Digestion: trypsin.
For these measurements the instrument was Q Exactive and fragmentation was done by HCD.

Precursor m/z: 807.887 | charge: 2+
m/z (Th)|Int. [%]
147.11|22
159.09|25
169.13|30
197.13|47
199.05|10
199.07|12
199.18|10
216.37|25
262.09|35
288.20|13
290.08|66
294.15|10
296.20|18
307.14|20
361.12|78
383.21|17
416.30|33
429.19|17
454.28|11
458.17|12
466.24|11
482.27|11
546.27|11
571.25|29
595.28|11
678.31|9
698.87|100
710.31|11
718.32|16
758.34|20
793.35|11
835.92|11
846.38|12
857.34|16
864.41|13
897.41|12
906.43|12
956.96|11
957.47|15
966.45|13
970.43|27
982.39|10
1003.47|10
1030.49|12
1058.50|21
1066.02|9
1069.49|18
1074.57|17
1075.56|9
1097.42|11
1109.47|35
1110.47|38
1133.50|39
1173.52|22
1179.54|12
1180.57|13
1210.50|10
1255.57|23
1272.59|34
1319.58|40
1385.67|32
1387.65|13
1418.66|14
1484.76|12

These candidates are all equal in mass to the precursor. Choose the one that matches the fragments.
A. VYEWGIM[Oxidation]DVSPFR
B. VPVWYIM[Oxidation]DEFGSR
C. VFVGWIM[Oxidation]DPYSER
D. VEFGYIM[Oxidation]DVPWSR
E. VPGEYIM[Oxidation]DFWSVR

The answer is B.

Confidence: 99%
Interpreted peaks: imm W 159.09, a(2) 169.13, b(2) 197.13, b(3) 296.20, internal PVW 383.21, a(4) 454.28, y(4) 466.24, b(4) 482.27, internal PVWY 546.27, y(5) 595.28, y(6) 710.31, y(12)(2+) 758.34, y(7)-64 793.35, y(7) 857.34, y(8)-64 906.43, y(8) 970.43, y(9)-64 1069.49, y(9) 1133.50, y(10)-64 1255.57, y(10) 1319.58, y(11) 1418.66